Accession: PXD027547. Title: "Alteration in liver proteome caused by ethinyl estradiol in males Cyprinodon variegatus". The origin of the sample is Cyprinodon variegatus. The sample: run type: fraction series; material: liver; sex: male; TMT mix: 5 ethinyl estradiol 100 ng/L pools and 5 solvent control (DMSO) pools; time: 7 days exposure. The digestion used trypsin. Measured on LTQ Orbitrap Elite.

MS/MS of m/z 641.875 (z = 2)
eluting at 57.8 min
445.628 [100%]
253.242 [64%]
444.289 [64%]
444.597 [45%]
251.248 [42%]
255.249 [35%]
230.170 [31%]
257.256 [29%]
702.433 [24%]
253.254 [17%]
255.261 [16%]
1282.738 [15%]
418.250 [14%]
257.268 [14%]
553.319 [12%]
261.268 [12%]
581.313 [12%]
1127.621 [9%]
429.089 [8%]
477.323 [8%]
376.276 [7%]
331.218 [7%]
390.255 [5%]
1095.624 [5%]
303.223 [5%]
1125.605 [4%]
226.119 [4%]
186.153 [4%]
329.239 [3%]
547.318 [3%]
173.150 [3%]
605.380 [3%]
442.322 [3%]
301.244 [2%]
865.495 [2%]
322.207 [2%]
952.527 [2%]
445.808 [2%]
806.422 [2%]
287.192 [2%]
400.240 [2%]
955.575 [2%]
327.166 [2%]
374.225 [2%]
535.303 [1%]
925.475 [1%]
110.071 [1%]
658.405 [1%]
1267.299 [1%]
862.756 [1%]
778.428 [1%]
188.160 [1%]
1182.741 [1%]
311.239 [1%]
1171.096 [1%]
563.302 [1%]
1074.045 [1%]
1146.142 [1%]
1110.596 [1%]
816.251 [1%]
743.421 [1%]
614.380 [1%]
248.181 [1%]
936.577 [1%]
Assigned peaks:
376.28: y1 +K(+229.16)
477.32: y2 +T
605.38: y3 +Q
702.43: y4 +P
865.50: y5 +Y
952.53: y6 +S
331.22: b1 +(+229.16)-T
418.25: b2 +S
581.31: b3 +Y
806.42: b5 +PQ
400.24: b2-H2O
563.30: b3-H2O
303.22: a1
390.26: a2
553.32: a3
778.43: a5
1282.74: precursor
230.17: cleaved tag
Best candidate: (+229.16)-TSYPQTK(+229.16)
Probability: 0.99
Modifications: a TMT 6/10/11-plex tag on the N-terminus and a TMT 6/10/11-plex tag on K7 | Backbone bonds with an ion: 6 of 6 | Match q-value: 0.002 | Termini: one end was not made by the enzyme | Order taken from the database: none